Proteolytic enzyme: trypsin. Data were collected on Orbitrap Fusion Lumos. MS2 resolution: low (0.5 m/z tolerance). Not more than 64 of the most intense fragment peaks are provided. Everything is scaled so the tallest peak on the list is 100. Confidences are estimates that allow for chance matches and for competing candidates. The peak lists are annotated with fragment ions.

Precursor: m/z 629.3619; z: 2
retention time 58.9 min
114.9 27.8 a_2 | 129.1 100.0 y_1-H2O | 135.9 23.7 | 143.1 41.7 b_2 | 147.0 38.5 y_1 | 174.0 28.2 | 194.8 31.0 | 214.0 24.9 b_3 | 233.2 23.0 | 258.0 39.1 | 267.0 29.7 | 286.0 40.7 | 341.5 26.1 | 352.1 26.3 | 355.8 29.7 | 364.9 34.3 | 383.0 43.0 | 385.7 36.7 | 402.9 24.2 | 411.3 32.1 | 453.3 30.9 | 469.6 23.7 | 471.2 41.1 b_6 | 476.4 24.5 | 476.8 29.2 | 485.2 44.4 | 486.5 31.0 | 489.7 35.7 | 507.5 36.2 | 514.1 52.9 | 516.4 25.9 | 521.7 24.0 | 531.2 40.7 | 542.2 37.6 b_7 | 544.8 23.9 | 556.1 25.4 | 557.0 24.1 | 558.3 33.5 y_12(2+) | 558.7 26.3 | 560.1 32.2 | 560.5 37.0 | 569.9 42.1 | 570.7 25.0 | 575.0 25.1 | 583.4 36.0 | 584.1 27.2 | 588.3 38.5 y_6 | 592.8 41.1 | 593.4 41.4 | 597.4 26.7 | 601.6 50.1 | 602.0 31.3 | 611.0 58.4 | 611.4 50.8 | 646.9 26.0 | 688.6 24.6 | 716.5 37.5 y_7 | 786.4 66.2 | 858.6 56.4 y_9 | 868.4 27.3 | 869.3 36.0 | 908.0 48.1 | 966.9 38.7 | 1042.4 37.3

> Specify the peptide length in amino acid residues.
Peptide length = 14 residues.

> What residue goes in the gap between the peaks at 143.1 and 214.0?
A residue mass of 71.0, that of alanine (A), matches the observed gap of 70.9.

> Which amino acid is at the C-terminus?
K = lysine.

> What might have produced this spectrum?
AAADAAAKIAGVTK - confident, 99%

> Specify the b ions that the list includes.
b2, b3, b6 and b7.

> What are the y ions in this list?
y1, y6, y7, y9 and y12.

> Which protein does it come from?
Electron transfer flavoprotein subunit alpha (fixB, Q0KDF9), residues 43 to 56.

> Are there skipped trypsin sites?
It contains 1, located after K8.